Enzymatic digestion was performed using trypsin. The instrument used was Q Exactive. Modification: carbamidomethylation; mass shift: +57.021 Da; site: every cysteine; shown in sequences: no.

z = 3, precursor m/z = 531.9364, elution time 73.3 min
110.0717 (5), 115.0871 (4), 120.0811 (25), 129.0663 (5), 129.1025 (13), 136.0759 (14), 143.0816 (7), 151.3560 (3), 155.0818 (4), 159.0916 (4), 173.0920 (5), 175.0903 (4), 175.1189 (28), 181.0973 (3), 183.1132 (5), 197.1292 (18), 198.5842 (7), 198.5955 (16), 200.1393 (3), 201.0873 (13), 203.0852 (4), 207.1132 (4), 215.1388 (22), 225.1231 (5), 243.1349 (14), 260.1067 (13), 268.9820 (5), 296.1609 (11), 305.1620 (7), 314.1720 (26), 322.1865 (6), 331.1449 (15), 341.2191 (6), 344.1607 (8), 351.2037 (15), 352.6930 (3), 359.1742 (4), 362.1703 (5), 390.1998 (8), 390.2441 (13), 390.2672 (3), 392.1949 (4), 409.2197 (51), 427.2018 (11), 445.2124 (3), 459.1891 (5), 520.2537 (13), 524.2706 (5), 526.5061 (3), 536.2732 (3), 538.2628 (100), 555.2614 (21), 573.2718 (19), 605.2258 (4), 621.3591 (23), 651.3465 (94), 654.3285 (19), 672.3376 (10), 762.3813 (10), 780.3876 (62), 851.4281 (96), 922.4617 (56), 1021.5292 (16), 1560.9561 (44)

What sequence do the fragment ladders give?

Precursor record: m/z 531.9364 | charge 3+ | neutral mass 1592.787 Da.

y-ion series, C-terminus onward, starting at 19.018 (water plus a proton):
y1 175.1189: +156.1011 = R
y2 322.1865: +147.0676 = F
y3 409.2197: +87.0332 = S
y4 538.2628: +129.0431 = E
y5 651.3465: +113.0837 = L/I
y6 780.3876: +129.0411 = E
y7 851.4281: +71.0405 = A
y8 922.4617: +71.0336 = A
y9 1021.5292: +99.0675 = V
Subtract the last y ion from the whole peptide (MH+): 572.27 = unidentified residues

Stepping through the b ions from the N-terminus, beginning from a proton (1.007):
b2 243.1349: +242.1276 = possibly E + L/I, or K + N (order not shown)
b3 314.1720: +71.0371 = A
b4 445.2124: +131.0404 = M
b5 573.2718: +128.0594 = Q
b6 672.3376: +99.0658 = V

Sequence with mass gaps: [242.1276 Da]AMQVAAELESFR. Mass does not tell L from I, so L stands for either.

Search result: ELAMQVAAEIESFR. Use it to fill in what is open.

EL weighs 242.127, for the gap of 242.1276.
Peptide mass: 1592.787 Da (calculated).

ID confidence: secure, 99%
Explained peaks: {"internal AA-CO": 115.0871, "imm F": 120.0811, "internal AA": 143.0816, "internal AE-CO": 173.0920, "internal AM-CO": 175.0903, "y1": 175.1189, "internal AE": 201.0873, "internal AM": 203.0852, "a2": 215.1388, "b2-H2O": 225.1231, "b2": 243.1349, "internal MQ": 260.1067, "b3-H2O": 296.1609, "y2-NH3": 305.1620, "b3": 314.1720, "y2": 322.1865, "internal AMQ": 331.1449, "internal MQV": 359.1742, "y3-NH3": 392.1949, "y3": 409.2197, "b4-H2O": 427.2018, "b4": 445.2124, "y4-H2O": 520.2537, "y4": 538.2628, "b5-H2O": 555.2614, "b5": 573.2718, "y5": 651.3465, "b6-H2O": 654.3285, "b6": 672.3376, "y6-H2O": 762.3813, "y6": 780.3876, "y7": 851.4281, "y8": 922.4617, "y9": 1021.5292}